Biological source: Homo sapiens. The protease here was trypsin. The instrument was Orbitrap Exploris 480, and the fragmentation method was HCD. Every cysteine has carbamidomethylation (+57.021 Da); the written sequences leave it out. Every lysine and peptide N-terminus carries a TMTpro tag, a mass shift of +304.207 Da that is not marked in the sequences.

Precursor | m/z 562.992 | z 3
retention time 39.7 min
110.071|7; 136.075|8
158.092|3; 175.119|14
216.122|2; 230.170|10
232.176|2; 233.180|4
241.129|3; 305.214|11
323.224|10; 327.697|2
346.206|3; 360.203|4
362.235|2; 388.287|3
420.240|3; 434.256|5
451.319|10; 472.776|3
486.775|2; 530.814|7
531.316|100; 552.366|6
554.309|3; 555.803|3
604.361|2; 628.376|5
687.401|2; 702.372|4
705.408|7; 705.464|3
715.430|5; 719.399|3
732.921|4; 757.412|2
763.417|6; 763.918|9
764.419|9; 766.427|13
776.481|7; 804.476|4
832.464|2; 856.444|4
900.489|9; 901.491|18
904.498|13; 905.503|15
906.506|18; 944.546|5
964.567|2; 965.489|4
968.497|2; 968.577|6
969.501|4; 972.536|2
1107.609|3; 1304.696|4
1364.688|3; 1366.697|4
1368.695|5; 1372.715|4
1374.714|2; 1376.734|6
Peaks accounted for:
451.319 y1 +K
552.366 y2 +T
715.430 y3 +Y
968.577 y6 +PGV
719.399 b3 +REQ[Deamidated]
360.203 b3^2
972.536 b6 +PGV
486.775 b6^2
702.372 b3-NH3
856.444 b5-NH3
944.546 a6
136.075 Imm-Y
305.214 cleaved tag
Shortlist: {"REQ[Deamidated]PGVYTK": 0.40, "something else": 0.60}
Precursor neutral mass: 1685.954 Da